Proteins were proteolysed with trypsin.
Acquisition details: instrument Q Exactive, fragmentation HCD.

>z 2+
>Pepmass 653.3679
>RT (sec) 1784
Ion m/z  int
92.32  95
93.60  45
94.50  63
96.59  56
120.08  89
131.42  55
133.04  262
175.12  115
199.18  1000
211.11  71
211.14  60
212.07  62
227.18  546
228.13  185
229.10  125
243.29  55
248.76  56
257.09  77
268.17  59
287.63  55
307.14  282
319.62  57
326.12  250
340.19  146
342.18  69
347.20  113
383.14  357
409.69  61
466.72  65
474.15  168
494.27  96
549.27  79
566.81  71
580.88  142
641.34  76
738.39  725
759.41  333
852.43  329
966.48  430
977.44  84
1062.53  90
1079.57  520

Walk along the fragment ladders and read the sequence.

Precursor m/z 653.3679 at 2+ works out to 1304.721 Da neutral mass.

y series from the C-terminal end, starting value H2O + H+ (19.018):
y1 175.12: +156.10 = R
y3 347.20: +172.08 = a gap consistent with A + T
y4 494.27: +147.07 = F
y5 641.34: +147.07 = F
y6 738.39: +97.05 = P
y7 852.43: +114.04 = N
y8 966.48: +114.05 = N
y9 1079.57: +113.09 = L/I
Subtract the last y ion from the whole peptide (MH+): 226.16 = possibly L/I + L/I

These singly charged ions give only part of the sequence: [226.16 Da]LNNPFF[172.08 Da]R. L is written for L/I.

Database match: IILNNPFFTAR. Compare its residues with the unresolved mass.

- II: calculated 226.168, observed 226.16
- TA: calculated 172.085, observed 172.08
Calculated mass 1304.724 Da; observed 1304.721 Da.

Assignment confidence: 0.99
Fragment annotation: y1 175.12, y3 347.20, y4 494.27, y5 641.34, y6 738.39, y7 852.43, y8 966.48, y9 1079.57, b2 227.18, y9-NH3 1062.53, a2 199.18, int(LN) 228.13, int(LNN) 342.18, Imm-F 120.08